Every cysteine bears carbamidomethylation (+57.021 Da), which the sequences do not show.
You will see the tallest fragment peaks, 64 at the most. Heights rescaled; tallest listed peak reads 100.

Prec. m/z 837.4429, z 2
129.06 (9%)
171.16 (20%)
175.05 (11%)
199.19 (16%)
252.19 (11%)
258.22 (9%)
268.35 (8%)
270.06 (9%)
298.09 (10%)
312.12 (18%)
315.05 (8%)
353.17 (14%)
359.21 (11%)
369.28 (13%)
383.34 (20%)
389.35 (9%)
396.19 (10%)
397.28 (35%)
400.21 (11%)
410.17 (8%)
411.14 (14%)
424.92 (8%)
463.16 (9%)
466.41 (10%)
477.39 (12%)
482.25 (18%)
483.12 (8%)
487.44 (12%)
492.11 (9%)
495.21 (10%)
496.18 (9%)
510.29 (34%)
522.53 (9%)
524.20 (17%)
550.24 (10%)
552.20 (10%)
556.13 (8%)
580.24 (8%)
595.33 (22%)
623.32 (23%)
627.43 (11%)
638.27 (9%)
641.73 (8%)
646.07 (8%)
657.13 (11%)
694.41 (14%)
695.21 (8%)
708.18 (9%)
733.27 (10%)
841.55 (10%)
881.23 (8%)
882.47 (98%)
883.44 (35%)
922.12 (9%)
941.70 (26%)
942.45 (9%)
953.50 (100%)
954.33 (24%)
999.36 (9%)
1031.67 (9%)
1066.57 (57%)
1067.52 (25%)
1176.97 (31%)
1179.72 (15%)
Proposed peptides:
* VVS(ph)ELIAPANLSPQR (confident)
Formula: C70H121N20O25P
Calculated mass: 1672.8549 Da
Annotation: 953.50 -> y9 | 882.47 -> y8 | 1066.57 -> y10 | 397.28 -> b4-H3PO4 | 883.44 -> y8 isotope | 510.29 -> b5-H3PO4 | 1067.52 -> y10 isotope | 954.33 -> y9 isotope | 623.32 -> b6-H3PO4 | 171.16 -> a2 | 199.19 -> b2 | 1179.72 -> y11 | 694.41 -> b7-H3PO4 | 477.39 -> y9++ | 400.21 -> y3 | 175.05 -> y1 | 495.21 -> b4 | 942.45 -> b9-H2O | 646.07 -> y12-H2O++ | 268.35 -> b3-H3PO4 | 580.24 -> a5

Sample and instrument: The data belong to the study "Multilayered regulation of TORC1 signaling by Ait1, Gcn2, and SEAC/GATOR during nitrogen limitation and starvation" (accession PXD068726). The biological material was derived from Saccharomyces cerevisiae. Protease used: trypsin. The instrument in this experiment was Orbitrap Fusion Lumos. The fragment scans are low resolution (about ±0.5 m/z).